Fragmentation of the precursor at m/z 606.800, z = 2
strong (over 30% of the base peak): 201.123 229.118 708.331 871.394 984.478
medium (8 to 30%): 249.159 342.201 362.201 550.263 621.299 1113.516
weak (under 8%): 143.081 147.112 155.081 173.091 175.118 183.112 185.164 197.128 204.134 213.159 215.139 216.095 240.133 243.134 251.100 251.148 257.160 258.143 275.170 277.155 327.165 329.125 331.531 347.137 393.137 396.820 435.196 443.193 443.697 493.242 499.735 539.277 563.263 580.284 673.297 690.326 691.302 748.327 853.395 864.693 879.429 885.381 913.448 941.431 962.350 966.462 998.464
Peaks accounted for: -
What it could be: none found

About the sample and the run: The sample under study is from Arabidopsis thaliana. The proteins were cleaved with trypsin.